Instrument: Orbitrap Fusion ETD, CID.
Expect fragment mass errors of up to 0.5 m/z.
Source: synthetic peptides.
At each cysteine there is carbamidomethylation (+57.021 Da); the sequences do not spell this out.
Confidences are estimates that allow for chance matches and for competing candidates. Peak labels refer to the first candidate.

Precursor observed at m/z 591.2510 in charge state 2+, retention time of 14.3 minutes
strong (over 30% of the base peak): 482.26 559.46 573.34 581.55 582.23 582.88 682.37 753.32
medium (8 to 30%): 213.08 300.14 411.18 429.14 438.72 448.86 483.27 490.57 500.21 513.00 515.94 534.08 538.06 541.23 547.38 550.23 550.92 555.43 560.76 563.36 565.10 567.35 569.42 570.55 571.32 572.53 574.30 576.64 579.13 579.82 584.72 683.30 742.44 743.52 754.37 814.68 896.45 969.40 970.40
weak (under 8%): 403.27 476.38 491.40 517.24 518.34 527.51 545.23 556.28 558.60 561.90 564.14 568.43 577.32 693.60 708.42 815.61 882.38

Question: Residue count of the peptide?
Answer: Residue count: 10.

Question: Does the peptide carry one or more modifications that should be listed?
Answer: Yes. Mods: oxidation on M9.

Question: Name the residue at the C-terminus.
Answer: That is arginine (R).

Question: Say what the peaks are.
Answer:
- y3 +CM[Oxidation]R, 482.26
- y5 +TV, 682.37
- y6 +A, 753.32
- y7 +E, 882.38
- y8 +S, 969.40
- b2 +PD, 213.08
- b3 +S, 300.14
- b4 +E, 429.14
- b5 +A, 500.21
- y8-H2O 2+, 476.38
- b4-H2O, 411.18
- prec-H2O 2+, 582.23
- y3 13C, 483.27
- y5 13C, 683.30
- y6 13C, 754.37
- y8 13C, 970.40

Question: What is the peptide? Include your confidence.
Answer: PDSEATVCM[Oxidation]R [99%]

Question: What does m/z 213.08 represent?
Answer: The ion observed at m/z 213.08 is b2. It represents the first 2 residues (PD), charge 1+.

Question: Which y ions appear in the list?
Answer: y3, y5, y6, y7 and y8.

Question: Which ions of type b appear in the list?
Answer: b2, b3, b4 and b5.